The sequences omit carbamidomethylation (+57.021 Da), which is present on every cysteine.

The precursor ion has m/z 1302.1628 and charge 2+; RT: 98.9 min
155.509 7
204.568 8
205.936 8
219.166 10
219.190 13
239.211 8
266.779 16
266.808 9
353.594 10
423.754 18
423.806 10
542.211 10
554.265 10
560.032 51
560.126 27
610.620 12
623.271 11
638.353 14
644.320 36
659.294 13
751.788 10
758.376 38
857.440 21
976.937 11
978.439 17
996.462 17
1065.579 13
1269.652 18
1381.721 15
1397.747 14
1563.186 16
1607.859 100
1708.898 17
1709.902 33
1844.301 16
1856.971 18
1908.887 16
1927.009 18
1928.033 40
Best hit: SSGTASSVAFTPLQGLEIVNPQ[Deamidated]AAEK
P(correct): 0.90
Modified residues: deamidation on Q22
Elemental formula: C113H183N29O41
Precursor error: -0.6 ppm
Cleavages seen: 8 of 25
Organism: Homo sapiens
Neutral mass: 2602.311 Da
Fragment ions: y15 = 1607.859 | y7 = 758.376 | y6 = 644.320 | y16 isotope = 1709.902 | y8 = 857.440 | y18 = 1927.009 | y12 = 1269.652 | b11 = 996.462 | b11-H2O = 978.439 | y16 = 1708.898 | y13 = 1397.747 | internal PLQGLE = 638.353 | b8-H2O = 659.294

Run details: The sample is from Homo sapiens. Sample conditions: strain: NB4; material: cells; medium: RPMI-1640; method: label-free nanoLC-MS/MS, Q Exactive, Top10 HCD. Peptides were generated by digestion with trypsin. Frag. method: HCD.